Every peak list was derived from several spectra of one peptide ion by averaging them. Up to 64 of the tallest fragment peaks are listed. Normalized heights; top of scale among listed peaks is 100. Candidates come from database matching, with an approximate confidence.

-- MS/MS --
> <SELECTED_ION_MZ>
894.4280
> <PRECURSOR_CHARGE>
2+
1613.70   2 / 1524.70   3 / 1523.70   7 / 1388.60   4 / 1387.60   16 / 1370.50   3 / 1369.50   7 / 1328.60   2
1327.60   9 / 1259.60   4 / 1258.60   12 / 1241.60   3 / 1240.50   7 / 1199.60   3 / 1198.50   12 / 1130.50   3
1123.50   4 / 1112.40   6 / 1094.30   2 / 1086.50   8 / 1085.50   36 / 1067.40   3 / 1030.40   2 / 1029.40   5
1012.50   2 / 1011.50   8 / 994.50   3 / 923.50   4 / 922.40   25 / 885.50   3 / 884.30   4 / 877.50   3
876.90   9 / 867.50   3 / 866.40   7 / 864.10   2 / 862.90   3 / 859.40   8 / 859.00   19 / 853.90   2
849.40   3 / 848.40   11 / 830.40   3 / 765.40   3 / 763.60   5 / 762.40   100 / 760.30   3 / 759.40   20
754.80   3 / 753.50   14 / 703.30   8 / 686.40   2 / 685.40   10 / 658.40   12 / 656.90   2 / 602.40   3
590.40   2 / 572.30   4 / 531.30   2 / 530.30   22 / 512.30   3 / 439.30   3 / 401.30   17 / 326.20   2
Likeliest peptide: TYPVEIYYTQEPER, very high, 99%
Chemical formula: C82H118N18O27; Calculated mass: 1786.8414 Da; Matched intensity: 79%; Bonds covered: 10 of 13; Protein's organism: Schizosaccharomyces pombe
What each peak is:
401.30 y3
512.30 y4-H2O
530.30 y4
531.30 y4 13C
572.30 b5-H2O
590.40 b5
658.40 y5
685.40 b6-H2O
686.40 b6-H2O 13C
703.30 b6
753.50 y12-H2O^2
759.40 y6
760.30 y6 13C
762.40 y12^2
848.40 b7-H2O
866.40 b7
867.50 b7 13C
922.40 y7
923.50 y7 13C
1011.50 b8-H2O
1029.40 b8
1030.40 b8 13C
1067.40 y8-H2O
1085.50 y8
1086.50 y8 13C
1130.50 b9
1198.50 y9
1199.60 y9 13C
1240.50 b10-H2O
1258.60 b10
1259.60 b10 13C
1327.60 y10
1328.60 y10 13C
1387.60 b11
1388.60 b11 13C
1523.70 y12
1524.70 y12 13C
1613.70 b13

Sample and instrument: The sample derives from Schizosaccharomyces pombe. Tandem mass spectra were obtained by CID. Fragment tolerance: 0.5 m/z.